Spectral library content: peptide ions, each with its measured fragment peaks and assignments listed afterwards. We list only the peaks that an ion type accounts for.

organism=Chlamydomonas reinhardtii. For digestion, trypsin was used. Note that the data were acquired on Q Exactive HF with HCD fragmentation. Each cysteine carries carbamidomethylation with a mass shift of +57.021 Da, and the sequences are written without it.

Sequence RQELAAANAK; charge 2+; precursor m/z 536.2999
101.072 213 imm(Q)
129.102 961 y1-H2O
130.086 591 y1-NH3
147.113 999 y1
218.150 832 y2
257.124 553 int AAN
315.166 278 y3-NH3
332.193 236 y3
527.786 407 p-NH3 2+
598.330 385 b5
669.368 715 b6
712.408 340 a7
740.405 915 b7
854.448 717 b8
897.489 531 a9
925.482 297 b9
Estimated probability: 99%

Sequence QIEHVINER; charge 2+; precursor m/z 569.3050
102.055 190 imm(E)
110.072 900 imm(H)
112.087 137 imm(R-NH3)
175.119 859 y1
209.140 147 int HV-CO
214.155 775 a2
224.139 387 b2-H2O
237.135 122 int HV
242.149 174 b2
249.099 211 int EH-H2O
267.108 180 int EH
353.181 258 b3-H2O
384.212 538 y6 2+
418.204 309 y3
491.225 433 b4-NH3
531.289 999 y4
560.299 574 p-H2O 2+
560.795 859 p-NH3 2+
590.296 175 b5-NH3
630.357 931 y5
767.415 805 y6
896.459 874 y7
Estimated probability: 99%

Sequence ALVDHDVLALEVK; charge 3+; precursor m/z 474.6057
110.072 230 imm(H)
129.102 281 y1-H2O
130.086 178 y1-NH3
147.113 328 y1
157.134 999 a2
185.128 347 b2
246.181 337 y2
352.161 88 int VDH
357.214 104 y3-H2O
467.188 172 int VDHD
512.296 203 y9 2+
559.341 220 y5
672.424 108 y6
750.377 166 b7
886.525 130 y8
Estimated probability: 99%

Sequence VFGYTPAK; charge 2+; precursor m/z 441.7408
120.081 999 imm(F)
129.102 87 y1-H2O
130.086 41 y1-NH3
136.076 73 imm(Y)
141.102 28 int PA-CO
147.113 146 y1
169.098 44 int PA
193.097 31 int GY-CO
200.140 19 y2-H2O
205.097 25 int FG
218.150 77 y2
219.149 581 a2
221.093 43 int GY
247.143 77 b2
265.119 20 int YT
270.146 24 int TPA
297.191 42 y3-H2O
304.128 21 int GYT-H2O
315.203 783 y3
322.139 50 int GYT
398.238 34 y4-H2O
416.251 116 y4
579.313 21 y5
618.324 44 y6-H2O
636.335 411 y6
765.392 19 y7-H2O
783.401 186 y7
Estimated probability: 99%

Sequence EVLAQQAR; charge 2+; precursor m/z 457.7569
101.072 82 imm(Q)
102.055 88 a1
157.133 137 int LA-CO
158.093 77 y1-NH3
175.119 447 y1
185.129 123 int LA
200.103 86 int AQ
201.123 999 a2
211.107 149 b2-H2O
229.117 297 b2
246.156 158 y2
257.126 81 int QQ
324.191 171 b3-H2O
357.187 66 y3-NH3
374.214 288 y3
484.261 44 y4-H2O
485.248 136 y4-NH3
502.273 600 y4
556.284 78 y5-NH3
573.310 944 y5
686.394 779 y6
Estimated probability: 99%

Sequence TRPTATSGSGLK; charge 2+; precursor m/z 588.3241
129.102 674 y1-H2O
130.086 690 y1-NH3
147.113 999 y1
199.107 74 int PT
241.129 691 b2-NH3
258.156 378 b2
260.197 161 y2
317.218 155 y3
404.249 81 y4
421.210 90 b9-H2O 2+
459.748 134 y10 2+
548.304 99 y6
579.318 260 p-H2O 2+
628.335 81 b6
649.348 68 y7
720.387 83 y8
772.391 134 b8
804.396 158 y9-NH3
859.416 68 b9
888.451 147 a10
916.448 731 b10
918.485 480 y10
1001.537 600 a11
1029.535 359 b11
Estimated probability: 99%